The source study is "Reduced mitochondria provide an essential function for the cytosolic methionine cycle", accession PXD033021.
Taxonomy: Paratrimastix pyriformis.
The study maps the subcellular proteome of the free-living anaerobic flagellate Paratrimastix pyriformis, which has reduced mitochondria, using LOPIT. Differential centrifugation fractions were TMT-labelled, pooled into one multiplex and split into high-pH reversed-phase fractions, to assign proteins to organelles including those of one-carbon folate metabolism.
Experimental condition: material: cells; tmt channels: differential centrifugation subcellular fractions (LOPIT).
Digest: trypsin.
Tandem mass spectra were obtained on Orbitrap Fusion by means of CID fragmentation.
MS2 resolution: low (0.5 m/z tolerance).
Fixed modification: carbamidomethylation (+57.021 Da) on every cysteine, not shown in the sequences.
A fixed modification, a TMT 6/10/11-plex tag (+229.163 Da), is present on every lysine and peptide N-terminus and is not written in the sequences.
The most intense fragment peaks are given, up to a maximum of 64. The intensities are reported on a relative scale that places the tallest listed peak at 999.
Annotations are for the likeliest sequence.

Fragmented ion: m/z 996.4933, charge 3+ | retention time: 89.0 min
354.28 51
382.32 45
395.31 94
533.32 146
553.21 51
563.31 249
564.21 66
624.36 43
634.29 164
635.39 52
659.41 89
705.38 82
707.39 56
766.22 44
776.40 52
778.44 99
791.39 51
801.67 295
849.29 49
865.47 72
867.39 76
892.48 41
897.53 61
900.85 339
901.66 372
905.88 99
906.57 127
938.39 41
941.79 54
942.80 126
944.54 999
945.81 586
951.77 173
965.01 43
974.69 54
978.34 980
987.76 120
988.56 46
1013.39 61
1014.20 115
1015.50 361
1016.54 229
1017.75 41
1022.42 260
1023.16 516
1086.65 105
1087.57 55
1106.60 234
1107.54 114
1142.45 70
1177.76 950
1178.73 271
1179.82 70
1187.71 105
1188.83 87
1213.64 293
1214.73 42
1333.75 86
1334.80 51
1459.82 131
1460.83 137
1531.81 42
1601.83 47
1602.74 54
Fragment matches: 395.31 y4 | 563.31 y6 | 564.21 y6 M+1 | 634.29 y7 | 635.39 y7 M+1 | 659.41 b4-H2O | 705.38 y8 | 776.40 y9 | 791.39 b5 | 801.67 b12²⁺ | 900.85 b14²⁺ | 905.88 y20²⁺ | 941.79 y21²⁺ | 942.80 b15-H2O²⁺ | 944.54 y11 | 951.77 b15²⁺ | 978.34 b16-H2O²⁺ | 1015.50 y12 | 1016.54 y12 M+1 | 1022.42 b17²⁺ | 1086.65 y13 | 1087.57 y13 M+1 | 1106.60 b7 or b19²⁺ | 1177.76 b21²⁺ or b8 | 1187.71 y14 | 1188.83 y14 M+1 | 1601.83 b12 | 1602.74 b12 M+1
Possible identities:
1) QM(+15.99)ATNWEAPQQAQATAAPAAAAPAPAAH (fairly confident, 90%)
Modifications: oxidation on M2; Cleavages seen: 13 of 27; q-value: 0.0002